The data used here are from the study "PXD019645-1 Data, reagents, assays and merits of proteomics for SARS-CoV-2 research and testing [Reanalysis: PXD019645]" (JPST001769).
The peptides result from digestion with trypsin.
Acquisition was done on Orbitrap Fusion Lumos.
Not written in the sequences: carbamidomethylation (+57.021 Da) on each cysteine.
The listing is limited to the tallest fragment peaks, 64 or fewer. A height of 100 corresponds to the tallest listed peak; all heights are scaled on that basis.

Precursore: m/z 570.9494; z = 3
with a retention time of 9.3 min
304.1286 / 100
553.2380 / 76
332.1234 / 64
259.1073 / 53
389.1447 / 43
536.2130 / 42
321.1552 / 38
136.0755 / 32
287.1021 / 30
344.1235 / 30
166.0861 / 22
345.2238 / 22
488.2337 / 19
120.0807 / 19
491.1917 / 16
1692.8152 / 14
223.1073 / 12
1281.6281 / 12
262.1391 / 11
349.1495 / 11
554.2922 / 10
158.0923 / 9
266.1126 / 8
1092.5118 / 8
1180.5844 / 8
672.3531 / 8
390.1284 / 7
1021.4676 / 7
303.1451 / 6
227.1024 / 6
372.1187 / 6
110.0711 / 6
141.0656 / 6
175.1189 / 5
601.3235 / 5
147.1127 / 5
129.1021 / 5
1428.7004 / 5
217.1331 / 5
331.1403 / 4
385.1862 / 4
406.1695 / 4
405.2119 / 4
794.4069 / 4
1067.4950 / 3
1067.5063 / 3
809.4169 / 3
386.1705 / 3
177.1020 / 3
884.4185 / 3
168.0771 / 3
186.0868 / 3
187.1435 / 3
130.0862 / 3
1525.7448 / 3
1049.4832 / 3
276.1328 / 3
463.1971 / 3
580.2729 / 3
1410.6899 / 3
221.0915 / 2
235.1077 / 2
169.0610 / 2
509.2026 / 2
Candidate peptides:
1) QGPFTLEEHALPEDK: 99%
Mods: none; Molecular formula: C76H115N19O26; Mass error: +0.2 ppm; Stretches of unproven order: Q1-G2, P12-E13
Ions assigned: 110.0711 immonium H; 120.0807 immonium F; 129.1021 y1-H2O; 130.0862 y1-NH3; 147.1127 y1; 158.0923 a2; 168.0771 b2-H2O; 169.0610 b2-NH3; 186.0868 b2; 262.1391 y2; 266.1126 b3-NH3; 405.2119 y7 2+; 488.2337 y4; 601.3235 y5; 672.3531 y6; 809.4169 y7; 884.4185 b8-H2O; 1021.4676 b9-H2O; 1049.4832 y9-H2O; 1067.4950 y9; 1092.5118 b10-H2O; 1180.5844 y10; 1281.6281 y11; 1410.6899 y12-H2O; 1428.7004 y12; 1525.7448 y13